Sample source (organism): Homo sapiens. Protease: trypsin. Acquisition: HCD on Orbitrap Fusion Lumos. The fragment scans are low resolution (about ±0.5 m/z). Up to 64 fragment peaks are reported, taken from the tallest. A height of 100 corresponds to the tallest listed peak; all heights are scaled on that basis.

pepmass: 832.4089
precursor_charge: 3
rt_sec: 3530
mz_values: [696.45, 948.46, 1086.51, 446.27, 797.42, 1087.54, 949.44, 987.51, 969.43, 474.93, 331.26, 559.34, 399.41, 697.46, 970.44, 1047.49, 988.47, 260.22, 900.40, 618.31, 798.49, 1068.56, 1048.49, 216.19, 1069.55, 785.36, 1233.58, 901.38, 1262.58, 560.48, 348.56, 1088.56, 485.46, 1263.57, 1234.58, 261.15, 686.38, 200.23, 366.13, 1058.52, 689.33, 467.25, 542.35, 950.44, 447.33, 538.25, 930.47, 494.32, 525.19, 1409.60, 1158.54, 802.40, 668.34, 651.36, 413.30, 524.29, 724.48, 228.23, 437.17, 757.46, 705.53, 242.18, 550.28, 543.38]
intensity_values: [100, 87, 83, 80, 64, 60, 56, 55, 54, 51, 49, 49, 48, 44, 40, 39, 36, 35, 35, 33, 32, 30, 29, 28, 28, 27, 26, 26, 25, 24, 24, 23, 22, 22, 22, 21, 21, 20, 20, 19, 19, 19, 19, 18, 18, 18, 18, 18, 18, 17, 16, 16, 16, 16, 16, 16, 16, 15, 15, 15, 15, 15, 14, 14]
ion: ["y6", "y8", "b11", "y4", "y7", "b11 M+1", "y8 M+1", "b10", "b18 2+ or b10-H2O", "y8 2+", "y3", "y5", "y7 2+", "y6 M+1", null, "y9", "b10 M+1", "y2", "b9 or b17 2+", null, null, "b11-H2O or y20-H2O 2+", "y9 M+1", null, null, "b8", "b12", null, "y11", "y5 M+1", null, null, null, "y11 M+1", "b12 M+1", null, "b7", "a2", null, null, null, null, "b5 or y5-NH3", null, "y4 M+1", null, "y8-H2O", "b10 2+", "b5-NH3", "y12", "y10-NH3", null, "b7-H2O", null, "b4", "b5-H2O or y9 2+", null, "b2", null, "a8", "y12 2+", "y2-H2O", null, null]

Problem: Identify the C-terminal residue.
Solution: Lysine, K.

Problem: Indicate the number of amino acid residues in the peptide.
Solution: Residue count: 23.

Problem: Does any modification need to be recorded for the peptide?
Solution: Yep: trioxidation on C16.

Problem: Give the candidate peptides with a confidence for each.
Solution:
1. KVNAEGSVDSVFSQVC[Trioxidation]THLDALK	90%

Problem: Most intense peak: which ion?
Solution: It is y6 at m/z 696.45: the last 6 residues (HLDALK), charge 1+.

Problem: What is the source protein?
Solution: Adenylate kinase isoenzyme 1 (AK1, P00568), residues 172 to 194.

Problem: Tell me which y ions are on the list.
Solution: y2, y3, y4, y5, y6, y7, y8, y9, y11 and y12.

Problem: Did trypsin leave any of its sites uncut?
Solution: 1, located after K1.